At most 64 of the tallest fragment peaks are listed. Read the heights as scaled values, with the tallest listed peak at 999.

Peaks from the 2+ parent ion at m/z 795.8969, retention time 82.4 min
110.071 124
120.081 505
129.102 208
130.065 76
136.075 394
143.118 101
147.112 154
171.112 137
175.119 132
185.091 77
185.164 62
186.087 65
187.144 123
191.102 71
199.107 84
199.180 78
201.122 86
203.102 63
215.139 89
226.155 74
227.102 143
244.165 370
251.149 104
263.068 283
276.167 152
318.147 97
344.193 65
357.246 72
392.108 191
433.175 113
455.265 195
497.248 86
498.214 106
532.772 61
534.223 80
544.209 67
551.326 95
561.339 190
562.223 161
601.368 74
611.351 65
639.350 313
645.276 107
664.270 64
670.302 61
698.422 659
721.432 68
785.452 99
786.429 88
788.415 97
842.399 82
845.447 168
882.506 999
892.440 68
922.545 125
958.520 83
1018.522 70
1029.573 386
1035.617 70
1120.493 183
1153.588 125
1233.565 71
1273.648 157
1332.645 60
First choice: GLM[Oxidation]DEFPSPPFLPK
Confidence in the match: confident
Mods: oxidation on M3; Elemental formula: C75H111N15O21S; Theoretical neutral mass: 1589.7800 Da; Intensity explained: 56%; Cleavages seen: 11 of 13; From protein: H15 domain-containing protein (100121809, A0A7M7LMQ1); Residues: 134-147; Organism: Nasonia vitripennis; Neutral mass: 1589.779 Da; Order not fixed by the main ion series: G1-L2, P10-F11
Explained peaks: [(120.081, "imm. F"), (129.102, "y1-H2O"), (143.118, "a2"), (147.112, "y1"), (171.112, "b2"), (185.091, "PS internal"), (226.155, "y2-H2O"), (244.165, "y2"), (263.068, "M[Oxidation]D internal"), (318.147, "b3"), (357.246, "y3"), (392.108, "M[Oxidation]DE internal"), (433.175, "b4"), (455.265, "PPFL internal"), (498.214, "b5-CH4SO"), (544.209, "b5-H2O"), (601.368, "y5"), (639.350, "PSPPFL internal"), (698.422, "y6"), (785.452, "y7"), (882.506, "y8"), (1029.573, "y9"), (1273.648, "y11")]

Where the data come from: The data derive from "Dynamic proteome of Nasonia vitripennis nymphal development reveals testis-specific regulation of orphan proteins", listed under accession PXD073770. Species sampled: Nasonia vitripennis. The peptides come from proteins digested with trypsin. These spectra were measured on Q Exactive HF.